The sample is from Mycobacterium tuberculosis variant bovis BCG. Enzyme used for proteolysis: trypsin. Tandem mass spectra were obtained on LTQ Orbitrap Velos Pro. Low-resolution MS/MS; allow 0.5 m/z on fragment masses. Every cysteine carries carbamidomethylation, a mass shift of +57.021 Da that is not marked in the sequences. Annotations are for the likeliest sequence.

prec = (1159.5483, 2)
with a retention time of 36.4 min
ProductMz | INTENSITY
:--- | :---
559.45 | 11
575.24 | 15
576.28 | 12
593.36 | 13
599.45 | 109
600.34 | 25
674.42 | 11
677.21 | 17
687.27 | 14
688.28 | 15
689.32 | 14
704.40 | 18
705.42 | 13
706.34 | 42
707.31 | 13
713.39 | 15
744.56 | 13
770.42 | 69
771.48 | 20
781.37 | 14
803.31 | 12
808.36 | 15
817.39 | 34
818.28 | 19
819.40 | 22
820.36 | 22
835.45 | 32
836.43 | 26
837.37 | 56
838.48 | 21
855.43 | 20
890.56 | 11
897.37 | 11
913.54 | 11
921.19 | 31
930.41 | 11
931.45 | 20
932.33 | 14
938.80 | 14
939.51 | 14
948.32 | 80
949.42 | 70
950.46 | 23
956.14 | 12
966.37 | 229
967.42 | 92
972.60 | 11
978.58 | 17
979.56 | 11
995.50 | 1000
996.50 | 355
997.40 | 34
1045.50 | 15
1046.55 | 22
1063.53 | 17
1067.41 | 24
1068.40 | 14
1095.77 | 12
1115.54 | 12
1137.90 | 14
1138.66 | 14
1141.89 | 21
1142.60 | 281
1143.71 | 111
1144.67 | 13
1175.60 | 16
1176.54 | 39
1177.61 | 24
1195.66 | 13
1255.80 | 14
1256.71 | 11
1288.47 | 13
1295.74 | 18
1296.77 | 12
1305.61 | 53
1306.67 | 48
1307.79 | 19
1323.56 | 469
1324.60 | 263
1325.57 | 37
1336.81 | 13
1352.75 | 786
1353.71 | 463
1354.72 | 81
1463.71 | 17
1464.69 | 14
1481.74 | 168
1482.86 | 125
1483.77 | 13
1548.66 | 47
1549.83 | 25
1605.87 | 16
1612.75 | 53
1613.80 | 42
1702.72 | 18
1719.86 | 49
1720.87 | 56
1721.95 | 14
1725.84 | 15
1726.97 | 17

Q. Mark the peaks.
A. y5 (599.45); y7 +GN (770.42); y9 +PQ (995.50); y10 +F (1142.60); y12 +PL (1352.75); y13 +E (1481.74); y14 +M (1612.75); y16++ +DL (921.19); b6 (706.34); b7 +M (837.37); b8 +E (966.37); b10 +PL (1176.54); b11 +F (1323.56); b13 +PQ (1548.66); b15 +GN (1719.86); b7-H2O (819.40); b7-NH3 (820.36); b8-H2O (948.32); b9-NH3 (1046.55); b11-H2O (1305.61); y5 isotope (600.34); b6 isotope (707.31); y7 isotope (771.48); b7 isotope (838.48); b8 isotope (967.42); y9 isotope (996.50); y10 isotope (1143.71); b10 isotope (1177.61); b11 isotope (1324.60); y12 isotope (1353.71); y13 isotope (1482.86); b13 isotope (1549.83); y14 isotope (1613.80); b15 isotope (1720.87)

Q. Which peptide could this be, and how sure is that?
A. GQYEDLMEPLFPQGNPAQQR
Certainty: firm, 99%

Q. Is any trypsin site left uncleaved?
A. The peptide contains none.